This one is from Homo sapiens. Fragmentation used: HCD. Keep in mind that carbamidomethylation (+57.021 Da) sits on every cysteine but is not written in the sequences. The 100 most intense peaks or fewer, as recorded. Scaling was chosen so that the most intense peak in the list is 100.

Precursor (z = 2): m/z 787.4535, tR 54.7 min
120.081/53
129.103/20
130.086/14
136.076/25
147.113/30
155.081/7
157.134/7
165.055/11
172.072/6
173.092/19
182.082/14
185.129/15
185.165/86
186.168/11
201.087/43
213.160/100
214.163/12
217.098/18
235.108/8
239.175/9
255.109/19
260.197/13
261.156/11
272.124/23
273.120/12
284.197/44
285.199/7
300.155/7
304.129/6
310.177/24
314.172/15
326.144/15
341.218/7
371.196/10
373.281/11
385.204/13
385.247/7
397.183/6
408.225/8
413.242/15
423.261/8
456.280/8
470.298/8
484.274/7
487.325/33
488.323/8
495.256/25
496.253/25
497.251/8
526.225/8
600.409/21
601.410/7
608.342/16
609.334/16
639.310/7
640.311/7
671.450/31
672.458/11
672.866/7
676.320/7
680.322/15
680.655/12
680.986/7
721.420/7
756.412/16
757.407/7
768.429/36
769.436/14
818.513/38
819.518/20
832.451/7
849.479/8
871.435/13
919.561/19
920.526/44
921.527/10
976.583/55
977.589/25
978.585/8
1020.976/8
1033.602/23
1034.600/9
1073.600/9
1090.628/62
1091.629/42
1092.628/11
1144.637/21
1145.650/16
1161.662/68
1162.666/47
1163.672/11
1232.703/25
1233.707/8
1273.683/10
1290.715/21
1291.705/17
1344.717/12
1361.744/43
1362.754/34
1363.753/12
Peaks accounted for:
* 147.113 = y1 +K
* 260.197 = y2 +L
* 373.281 = y3 +L
* 487.325 = y4 +N
* 600.409 = y5 +L
* 671.450 = y6 +A
* 818.513 = y7 +F
* 919.561 = y8 +T
* 976.583 = y9 +G
* 1090.628 = y10 +N
* 1161.662 = y11 +A
* 1290.715 = y12 +E
* 1361.744 = y13 +A
* 213.160 = b2 +VL
* 284.197 = b3 +A
* 413.242 = b4 +E
* 484.274 = b5 +A
* 129.103 = y1-18
* 130.086 = y1-17
* 470.298 = y4-17
* 1073.600 = y10-17
* 1144.637 = y11-17
* 1273.683 = y12-17
* 1344.717 = y13-17
* 672.866 = y13-17(2+)
* 185.165 = a2
* 385.247 = a4
* 456.280 = a5
* 157.134 = int(LA-28)
* 172.072 = int(NG)
* 173.092 = int(AE-28)
* 185.129 = int(LA)
* 201.087 = int(AE)
* 255.109 = int(NGT-18)
* 272.124 = int(AEA)
* 273.120 = int(NGT)
* 314.172 = int(LAE)
* 341.218 = int(LNL)
* 120.081 = imm. F
* 186.168 = a2 iso1
* 214.163 = b2 iso1
* 285.199 = b3 iso1
* 601.410 = y5 iso1
* 672.458 = y6 iso1
* 819.518 = y7 iso1
* 977.589 = y9 iso1
* 978.585 = y9 iso2
* 1091.629 = y10 iso1
* 1092.628 = y10 iso2
* 1145.650 = y11-17 iso1
* 1162.666 = y11 iso1
* 1163.672 = y11 iso2
* 1362.754 = y13 iso1
* 1363.753 = y13 iso2
Candidate sequences:
1. VLAEANGTFALNLLK: 99%
Calculated mass: 1572.8875 Da; Precursor error: +3.1 ppm; Taxon: Homo sapiens; Order not shown by the fragments: V1-L2